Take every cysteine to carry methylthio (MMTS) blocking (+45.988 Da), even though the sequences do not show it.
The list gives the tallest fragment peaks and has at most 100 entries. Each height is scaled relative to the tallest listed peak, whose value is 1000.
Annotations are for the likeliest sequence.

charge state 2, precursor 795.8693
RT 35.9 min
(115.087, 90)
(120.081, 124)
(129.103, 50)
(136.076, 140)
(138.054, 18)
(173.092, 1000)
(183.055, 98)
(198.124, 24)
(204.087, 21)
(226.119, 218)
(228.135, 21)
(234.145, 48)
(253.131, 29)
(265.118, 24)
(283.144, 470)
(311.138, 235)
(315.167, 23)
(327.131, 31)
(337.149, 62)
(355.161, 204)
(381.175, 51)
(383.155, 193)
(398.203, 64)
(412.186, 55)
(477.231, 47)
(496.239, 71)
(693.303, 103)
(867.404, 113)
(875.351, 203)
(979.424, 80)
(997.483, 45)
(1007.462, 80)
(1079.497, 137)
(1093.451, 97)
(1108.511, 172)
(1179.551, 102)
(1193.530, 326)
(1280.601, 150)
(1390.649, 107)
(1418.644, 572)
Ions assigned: 173.092: y2 +PG, 398.203: y4 +PQ, 1179.551: y12, 1280.601: y13 +T, 311.138: b2 +FY, 412.186: b3 +T, 867.404: b8, 1079.497: b10 +PD, 1193.530: b11 +N, 1418.644: b13 +PQ, 381.175: y4-NH3, 693.303: b7-H2O, 283.144: a2, 1390.649: a13, 198.124: int. PQ-CO, 226.119: int. PQ, 265.118: int. YT, 327.131: int. PDN, 120.081: imm(F), 136.076: imm(Y)
Best candidate: FYTGGNARPDNPQPG
Certainty: 0.90
Modifications: none | Elemental formula: C69H99N21O23 | Bonds covered: 6 of 14 | Cleavage: one end was not made by the enzyme | Order not fixed by the main ion series: F1-Y2, G4-R8, P9-D10, P12-Q13, P14-G15

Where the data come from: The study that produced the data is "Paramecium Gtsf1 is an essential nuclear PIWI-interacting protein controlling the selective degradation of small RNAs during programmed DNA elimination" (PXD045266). Source organism: Paramecium triaurelia. The study asks how germline-specific scnRNAs are selected during programmed DNA elimination in Paramecium and identifies Gtsf1 as a Ptiwi09 partner. For the proteomics, 3xFLAG-Ptiwi09-expressing cells and non-transformed control cells near the onset of autogamy were used for anti-FLAG immunoprecipitation. Co-purified proteins were compared by label-free MS: four Ptiwi09 IP replicates against two control IP replicates. The sample: strain: 51; material: whole cells; time: about 1.5 h before onset of autogamy; extract: anti-FLAG immunoprecipitation. Proteolytic enzyme: trypsin. The instrument in this experiment was LTQ Orbitrap Elite.